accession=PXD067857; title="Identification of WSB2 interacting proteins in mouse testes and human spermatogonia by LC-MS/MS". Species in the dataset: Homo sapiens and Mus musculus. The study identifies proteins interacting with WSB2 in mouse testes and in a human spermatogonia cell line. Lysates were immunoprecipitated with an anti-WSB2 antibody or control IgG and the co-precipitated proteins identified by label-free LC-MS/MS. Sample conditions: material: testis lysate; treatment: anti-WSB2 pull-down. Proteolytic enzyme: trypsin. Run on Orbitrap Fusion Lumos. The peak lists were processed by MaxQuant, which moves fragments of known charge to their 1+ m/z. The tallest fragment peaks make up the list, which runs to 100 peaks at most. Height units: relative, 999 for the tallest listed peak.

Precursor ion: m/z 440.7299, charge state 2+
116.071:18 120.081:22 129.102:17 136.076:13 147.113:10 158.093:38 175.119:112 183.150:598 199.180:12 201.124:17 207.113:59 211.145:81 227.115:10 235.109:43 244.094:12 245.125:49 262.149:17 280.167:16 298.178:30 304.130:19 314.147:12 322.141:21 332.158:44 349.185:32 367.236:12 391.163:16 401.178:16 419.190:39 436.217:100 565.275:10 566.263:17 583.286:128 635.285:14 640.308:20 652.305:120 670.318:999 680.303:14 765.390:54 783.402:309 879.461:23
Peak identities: 175.12 is y1 +R; 262.15 is y2 +S; 349.19 is y3 +S; 436.22 is y4 +S; 583.29 is y5 +F; 670.32 is y6 +S; 783.40 is y7 +I; 211.15 is b2 +PI; 298.18 is b3 +S; 158.09 is y1-NH3; 245.13 is y2-NH3; 332.16 is y3-NH3; 419.19 is y4-NH3; 565.28 is y5-H2O; 566.26 is y5-NH3; 652.31 is y6-H2O; 765.39 is y7-H2O; 280.17 is b3-H2O; 183.15 is a2; 201.12 is int IS; 207.11 is int SF-CO; 235.11 is int SF; 304.13 is int SFS-H2O; 322.14 is int SFS; 120.08 is imm F
Candidate: PISFSSSR (0.99)
Calculated mass: 879.4450 Da
Mass error: +0.2 ppm
Matched intensity: 93%
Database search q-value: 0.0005
Neutral mass: 879.445 Da